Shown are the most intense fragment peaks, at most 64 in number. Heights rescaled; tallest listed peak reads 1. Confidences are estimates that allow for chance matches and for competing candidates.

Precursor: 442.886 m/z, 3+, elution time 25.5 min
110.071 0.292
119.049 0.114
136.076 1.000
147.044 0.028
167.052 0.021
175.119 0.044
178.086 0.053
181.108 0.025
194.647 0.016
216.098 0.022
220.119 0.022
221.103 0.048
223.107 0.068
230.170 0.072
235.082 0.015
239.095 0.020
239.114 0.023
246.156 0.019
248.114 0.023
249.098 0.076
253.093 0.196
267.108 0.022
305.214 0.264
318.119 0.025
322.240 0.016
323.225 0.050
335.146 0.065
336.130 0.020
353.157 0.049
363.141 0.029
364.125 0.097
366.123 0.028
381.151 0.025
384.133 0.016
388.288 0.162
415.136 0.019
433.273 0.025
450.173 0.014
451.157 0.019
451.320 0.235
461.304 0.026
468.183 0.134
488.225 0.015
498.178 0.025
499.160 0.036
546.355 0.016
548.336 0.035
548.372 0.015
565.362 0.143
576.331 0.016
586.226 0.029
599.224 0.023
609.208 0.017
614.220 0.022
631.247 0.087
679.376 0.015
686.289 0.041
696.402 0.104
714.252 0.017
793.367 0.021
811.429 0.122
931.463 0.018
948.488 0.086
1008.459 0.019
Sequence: YSQHDMNK[TMTpro]
Reliability: 99%
Share of listed intensity explained: 68%
Backbone bonds with an ion: 5 of 7
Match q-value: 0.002
From protein: Annexin A1 (Anxa1, P10107)
Peak annotations:
| m/z | ion |
|---|---|
| 136.08 | immonium Y |
| 110.07 | immonium H |
| 305.21 | tag ion |
| 451.32 | y1 |
| 253.09 | internal HD |
| 565.36 | y2 |
| 468.18 | internal SQHD |
| 811.43 | y4 |
| 696.40 | y3 |
| 631.25 | b5 |
| 948.49 | y5 |
| 223.11 | a2 |
| 335.15 | internal SQH-H2O |
| 353.16 | internal SQH |
| 548.34 | y2-NH3 |
| 381.15 | internal QHD |
| 498.18 | internal HDMN |
| 614.22 | b5-NH3 |
| 216.10 | internal SQ |
| 931.46 | y5-NH3 |
| 384.13 | internal HDM |
| 679.38 | y3-NH3 |

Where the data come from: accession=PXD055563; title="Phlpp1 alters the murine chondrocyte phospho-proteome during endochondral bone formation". Source organism: Mus musculus. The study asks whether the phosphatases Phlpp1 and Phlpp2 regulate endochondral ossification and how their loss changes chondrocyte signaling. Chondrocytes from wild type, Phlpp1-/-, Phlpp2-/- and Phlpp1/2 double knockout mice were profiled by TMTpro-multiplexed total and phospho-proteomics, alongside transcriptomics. Recorded for this sample: material: chondrocytes; extract: total protein (unenriched); fraction: 01. Cleavage enzyme: trypsin. The measurements were made on Orbitrap Fusion Lumos.